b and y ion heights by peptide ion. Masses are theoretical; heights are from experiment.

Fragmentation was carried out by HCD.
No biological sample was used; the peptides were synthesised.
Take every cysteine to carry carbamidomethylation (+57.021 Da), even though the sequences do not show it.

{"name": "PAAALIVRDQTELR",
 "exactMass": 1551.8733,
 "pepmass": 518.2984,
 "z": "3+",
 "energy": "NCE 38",
 "productMz": [169.097, 175.119, 240.134, 288.203, 311.171, 417.246, 424.255, 459.244, 508.778, 518.293, 565.320, 621.862, 646.352, 657.380, 692.899, 728.418, 761.379],
 "rel_int": [390, 310, 200, 519, 70, 20, 30, 20, 70, 80, 130, 170, 190, 270, 729, 999, 120],
 "annotation": ["b2", "y1", "b3", "y2", "b4", "y3", "b5", "y7++", "y8++", "y4", "y9++", "y10++", "y5", "y11++", "y12++", "y13++", "y6"]}

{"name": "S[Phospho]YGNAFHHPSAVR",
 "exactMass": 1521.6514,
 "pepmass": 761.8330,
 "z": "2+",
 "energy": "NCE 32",
 "productMz": [175.119, 274.187, 333.688, 402.217, 432.257, 475.751, 511.270, 529.309, 568.291, 573.170, 596.802, 666.368, 678.334, 803.427, 857.298, 950.495, 994.357, 1021.533, 1135.576, 1192.597],
 "rel_int": [170, 20, 30, 90, 40, 60, 70, 999, 110, 20, 150, 629, 140, 390, 30, 190, 40, 90, 80, 30],
 "annotation": ["y1", "y2", "y6++", "y7++", "y4", "y8++", "y9++", "y5", "y10++", "b5", "y11++", "y6", "y12++", "y7", "b7", "y8", "b8", "y9", "y10", "y11"]}

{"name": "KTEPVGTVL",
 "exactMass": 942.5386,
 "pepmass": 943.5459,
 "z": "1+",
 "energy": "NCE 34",
 "productMz": [230.150, 231.170, 359.193, 389.239, 456.245, 488.308, 555.314, 585.361, 612.335, 713.383, 714.403, 812.451],
 "rel_int": [100, 110, 250, 40, 80, 40, 290, 999, 140, 250, 80, 350],
 "annotation": ["b2", "y2", "b3", "y4", "b4", "y5", "b5", "y6", "b6", "b7", "y7", "b8"]}

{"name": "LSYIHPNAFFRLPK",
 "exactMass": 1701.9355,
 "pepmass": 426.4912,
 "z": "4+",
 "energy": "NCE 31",
 "productMz": [147.113, 201.123, 244.166, 330.713, 357.250, 363.878, 364.187, 404.247, 409.565, 439.766, 447.259, 496.787, 501.614, 513.351, 530.624, 545.314, 613.843, 660.419, 670.385, 673.854, 751.917, 807.488, 878.525, 992.568, 1089.620],
 "rel_int": [60, 100, 150, 20, 30, 50, 20, 40, 220, 30, 60, 80, 80, 60, 190, 999, 420, 240, 160, 50, 40, 130, 140, 140, 380],
 "annotation": ["y1", "b2", "y2", "y5++", "y3", "y9+++", "b3", "y6++", "y10+++", "y7++", "y11+++", "y8++", "y12+++", "y4", "y13+++", "y9++", "y10++", "y5", "y11++", "b11++", "y12++", "y6", "y7", "y8", "y9"]}

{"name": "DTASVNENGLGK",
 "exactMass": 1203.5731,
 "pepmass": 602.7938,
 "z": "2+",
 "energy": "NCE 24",
 "productMz": [147.113, 204.134, 217.082, 288.119, 317.218, 374.240, 375.151, 488.283, 494.757, 617.325, 731.368, 830.437, 917.469, 988.506],
 "rel_int": [100, 230, 250, 80, 70, 50, 220, 110, 230, 120, 999, 480, 839, 549],
 "annotation": ["y1", "y2", "b2", "b3", "y3", "y4", "b4", "y5", "y10++", "y6", "y7", "y8", "y9", "y10"]}

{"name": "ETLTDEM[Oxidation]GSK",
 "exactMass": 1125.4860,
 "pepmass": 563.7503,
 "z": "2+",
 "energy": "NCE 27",
 "productMz": [147.113, 231.098, 234.145, 291.166, 344.182, 392.163, 438.202, 448.705, 499.229, 567.244, 682.271, 783.319, 896.403, 997.451],
 "rel_int": [50, 190, 30, 100, 20, 160, 80, 250, 30, 220, 719, 999, 380, 30],
 "annotation": ["y1", "b2", "y2", "y3", "b3", "y7++", "y4", "y8++", "y9++", "y5", "y6", "y7", "y8", "y9"]}

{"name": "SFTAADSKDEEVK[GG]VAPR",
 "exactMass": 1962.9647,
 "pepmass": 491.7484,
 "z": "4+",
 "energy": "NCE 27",
 "productMz": [175.119, 221.642, 235.108, 272.172, 336.155, 342.711, 343.209, 392.245, 407.193, 442.277, 457.912, 496.255, 519.934, 543.613, 577.295, 578.801, 626.318, 640.786, 642.849, 684.415, 686.365, 743.878, 779.397, 783.484, 814.916, 865.439, 912.526, 1041.569, 1156.596, 1181.496],
 "rel_int": [60, 20, 410, 330, 70, 300, 729, 140, 10, 999, 80, 20, 80, 150, 450, 20, 30, 50, 50, 240, 200, 230, 819, 50, 160, 20, 30, 20, 30, 20],
 "annotation": ["y1", "y4++", "b2", "y2", "b3", "y5++", "y3", "y6++", "b4", "y4", "y11+++", "y12+++", "y13+++", "y14+++", "y15+++", "y9++", "y16+++", "b12++", "y10++", "y5", "y11++", "y12++", "y13++", "y6", "y14++", "y15++", "y7", "y8", "y9", "b11"]}

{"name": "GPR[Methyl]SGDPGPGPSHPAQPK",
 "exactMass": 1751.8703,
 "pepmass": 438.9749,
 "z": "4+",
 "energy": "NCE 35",
 "productMz": [147.113, 155.081, 244.166, 270.661, 292.643, 325.198, 339.190, 341.169, 369.680, 372.224, 390.540, 412.230, 431.233, 443.261, 459.743, 469.252, 508.270, 536.780, 540.314, 584.279, 677.373, 738.353, 755.363, 764.405, 861.458, 918.479],
 "rel_int": [70, 220, 410, 140, 60, 30, 110, 110, 140, 40, 30, 50, 150, 60, 250, 80, 200, 120, 529, 999, 60, 150, 20, 60, 80, 130],
 "annotation": ["y1", "b2", "y2", "y5++", "b6++", "b3", "y6++", "b7++", "b8++", "y3", "y12+++", "b4", "y8++", "y4", "y9++", "b5", "y10++", "y11++", "y5", "b6", "y6", "b8", "b16++", "y7", "y8", "y9"]}

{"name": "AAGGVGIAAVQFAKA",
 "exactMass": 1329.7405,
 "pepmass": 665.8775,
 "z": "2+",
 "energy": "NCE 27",
 "productMz": [143.081, 200.103, 218.150, 257.124, 289.187, 356.193, 413.214, 436.255, 526.298, 537.819, 564.314, 594.840, 597.336, 621.354, 630.359, 663.382, 668.373, 734.420, 767.441, 805.457, 895.500, 918.541, 975.562, 1042.568, 1074.631, 1113.605, 1131.652, 1188.674],
 "rel_int": [100, 50, 140, 370, 80, 320, 160, 160, 140, 20, 150, 20, 70, 20, 20, 140, 50, 260, 40, 679, 20, 160, 999, 20, 90, 30, 30, 90],
 "annotation": ["b2", "b3", "y2", "b4", "y3", "b5", "b6", "y4", "b7", "y11++", "y5", "y13++", "b8", "b14++", "y14++", "y6", "b9", "y7", "b10", "y8", "b11", "y9", "y10", "b12", "y11", "b13", "y12", "y13"]}

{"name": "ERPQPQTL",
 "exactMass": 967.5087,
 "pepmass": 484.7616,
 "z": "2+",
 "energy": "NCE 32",
 "productMz": [132.102, 233.150, 256.135, 286.151, 304.661, 368.690, 419.214, 458.261, 511.262, 608.315, 736.374, 837.421],
 "rel_int": [210, 320, 40, 190, 90, 40, 50, 130, 999, 40, 529, 120],
 "annotation": ["y1", "y2", "b4++", "b2", "b5++", "b6++", "b7++", "y4", "b4", "b5", "b6", "b7"]}